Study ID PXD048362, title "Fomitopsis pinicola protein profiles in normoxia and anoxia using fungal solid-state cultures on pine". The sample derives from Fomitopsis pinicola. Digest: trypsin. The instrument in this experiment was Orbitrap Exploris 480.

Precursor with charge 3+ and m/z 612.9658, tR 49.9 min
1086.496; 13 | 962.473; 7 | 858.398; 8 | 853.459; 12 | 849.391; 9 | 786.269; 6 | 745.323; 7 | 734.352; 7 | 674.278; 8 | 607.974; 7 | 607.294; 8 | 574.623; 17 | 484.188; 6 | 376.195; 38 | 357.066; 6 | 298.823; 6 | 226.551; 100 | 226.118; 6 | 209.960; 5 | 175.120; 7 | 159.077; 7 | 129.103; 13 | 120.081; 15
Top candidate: DASERDAIIDSFREGR [90%]
Mods: none | Elemental formula: C75H121N25O29 | Error: -0.3 ppm | Intensity explained: 47% | Bond coverage: 6 of 15 | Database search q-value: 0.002 | Residues the ladder does not order: A2-D6, I9-D10, S11-G15
Peak labels:
y6^2 376.195
y15^3 574.623
F immonium 120.081
b10 1086.496
y7-17 849.391
b6 674.278
parent-17^3 607.294
b8 858.398
y8-17 962.473
y6-17 734.352
b7 745.323
a2 159.077
y1 175.120